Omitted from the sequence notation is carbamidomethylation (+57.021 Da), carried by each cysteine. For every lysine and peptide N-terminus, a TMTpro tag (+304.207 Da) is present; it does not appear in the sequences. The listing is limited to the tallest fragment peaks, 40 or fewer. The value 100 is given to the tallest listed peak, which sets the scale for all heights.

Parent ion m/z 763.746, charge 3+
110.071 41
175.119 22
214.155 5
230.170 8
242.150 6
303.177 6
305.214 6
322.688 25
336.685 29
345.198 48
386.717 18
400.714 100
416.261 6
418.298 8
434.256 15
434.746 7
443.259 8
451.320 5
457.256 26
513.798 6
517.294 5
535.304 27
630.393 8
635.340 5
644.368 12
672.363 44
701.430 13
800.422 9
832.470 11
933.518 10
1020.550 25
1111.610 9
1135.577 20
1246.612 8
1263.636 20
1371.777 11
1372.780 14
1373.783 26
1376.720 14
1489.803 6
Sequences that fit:
  ETHQLLQDSTMATLLAGR, probability 99%
Chemical formula: C91[13C]7H166N26[15N]2O32S | Calculated monoisotopic mass: 2288.2119 Da | Cleavages seen: 15 of 17 | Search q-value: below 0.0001 | Precursor neutral mass: 2288.216 Da | Residues the ladder does not order: T13-L14, A16-G17
Marked peaks:
110.071 41 imm. H
175.119 22 y1
214.155 5 int QL-CO
230.170 8 none
242.150 6 int QL
303.177 6 y3
305.214 6 intact tag
322.688 25 none
336.685 29 b3^2+
345.198 48 none
386.717 18 none
400.714 100 b4^2+
416.261 6 y4
418.298 8 none
434.256 15 b1
434.746 7 none
443.259 8 none
451.320 5 none
457.256 26 b5^2+
513.798 6 b6^2+
517.294 5 b2-H2O
535.304 27 b2
630.393 8 y6
635.340 5 b8^2+
644.368 12 a3
672.363 44 b3
701.430 13 y7
800.422 9 b4
832.470 11 y8
933.518 10 y9
1020.550 25 y10
1111.610 9 none
1135.577 20 y11
1246.612 8 y12-NH3
1263.636 20 y12
1371.777 11 none
1372.780 14 none
1373.783 26 none
1376.720 14 y13
1489.803 6 y14

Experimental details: Sample origin: Homo sapiens. The proteins underwent trypsin digestion. The mass spectrometer used was Orbitrap Exploris 480, with HCD as the fragmentation method.